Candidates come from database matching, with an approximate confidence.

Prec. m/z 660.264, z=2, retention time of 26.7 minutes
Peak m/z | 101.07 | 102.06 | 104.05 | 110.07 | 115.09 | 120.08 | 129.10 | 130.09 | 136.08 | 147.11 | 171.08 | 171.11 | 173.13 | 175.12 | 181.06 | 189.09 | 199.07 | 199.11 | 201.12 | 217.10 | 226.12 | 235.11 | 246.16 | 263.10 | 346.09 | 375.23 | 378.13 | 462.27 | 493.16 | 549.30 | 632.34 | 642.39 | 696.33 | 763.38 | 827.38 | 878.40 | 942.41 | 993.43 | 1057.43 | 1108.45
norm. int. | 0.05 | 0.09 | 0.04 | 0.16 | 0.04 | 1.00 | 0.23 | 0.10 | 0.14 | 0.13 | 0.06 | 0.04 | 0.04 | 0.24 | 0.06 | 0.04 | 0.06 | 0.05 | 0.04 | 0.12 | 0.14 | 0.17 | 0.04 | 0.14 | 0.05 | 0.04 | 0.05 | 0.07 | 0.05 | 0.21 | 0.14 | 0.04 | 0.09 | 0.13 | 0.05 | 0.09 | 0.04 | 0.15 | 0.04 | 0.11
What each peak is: {"175.12": "y1", "375.23": "y3", "462.27": "y4", "549.30": "y5", "696.33": "y6", "827.38": "y7", "942.41": "y8", "1057.43": "y9", "263.10": "b2", "378.13": "b3", "493.16": "b4", "632.34": "y6-CH4SO", "763.38": "y7-CH4SO", "878.40": "y8-CH4SO", "993.43": "y9-CH4SO", "1108.45": "y10-CH4SO", "235.11": "a2", "173.13": "int SL-CO", "201.12": "int SL", "346.09": "int DDD", "104.05": "imm M", "120.08": "imm F"}
Rank 1: FDDDMM(+15.99)SSSLR - 0.95
PTMs: oxidation on M6; Theoretical neutral mass: 1318.5170 Da; Explained intensity: 65%; Bonds covered: 8 of 10; Protein: RHO1 GDP-GTP exchange protein 2 (ROM2, P51862); Position in protein: 779-789; Neutral mass: 1318.513 Da; Residues whose order the peaks leave open: F1-D2, S9-L10

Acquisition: Organism: Saccharomyces cerevisiae. Conditions of this sample: material: purified Dot1p protein (gel band). Peptides were produced with trypsin as the protease. Instrument | Q Exactive HF.